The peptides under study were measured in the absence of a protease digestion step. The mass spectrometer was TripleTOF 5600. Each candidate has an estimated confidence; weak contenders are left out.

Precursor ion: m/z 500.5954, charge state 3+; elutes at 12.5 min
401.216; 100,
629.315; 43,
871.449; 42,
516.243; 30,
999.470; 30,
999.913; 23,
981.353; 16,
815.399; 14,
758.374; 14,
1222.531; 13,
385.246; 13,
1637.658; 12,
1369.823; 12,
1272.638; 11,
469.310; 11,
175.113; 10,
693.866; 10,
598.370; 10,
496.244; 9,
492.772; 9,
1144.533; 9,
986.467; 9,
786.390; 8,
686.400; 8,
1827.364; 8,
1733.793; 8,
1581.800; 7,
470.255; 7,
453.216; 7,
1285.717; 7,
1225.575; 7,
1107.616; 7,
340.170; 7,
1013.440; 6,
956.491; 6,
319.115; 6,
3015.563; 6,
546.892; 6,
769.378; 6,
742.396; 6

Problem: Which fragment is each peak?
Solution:
- y1, 175.113
- y3, 401.216
- y4, 516.243
- y5, 629.315
- y6, 758.374
- y7, 815.399
- y10, 1144.533
- y11, 1272.638
- y12^2+, 693.866
- b4, 469.310
- b5, 598.370
- b7, 742.396
- b8, 871.449
- b9^2+, 492.772
- y9-18, 1013.440

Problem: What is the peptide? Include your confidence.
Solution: LNKIESGELDPER
Estimated confidence: high, 99%
Other contenders: none

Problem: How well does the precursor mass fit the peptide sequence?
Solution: The calculated m/z is 500.5949, so the error is +1.1 ppm.

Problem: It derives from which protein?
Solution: Ras-related protein Rab-4A (RAB4A, P20338), residues 175 to 187.

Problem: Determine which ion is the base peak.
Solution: At m/z 401.216: y3, corresponding to the last 3 residues (PER), charge 1+.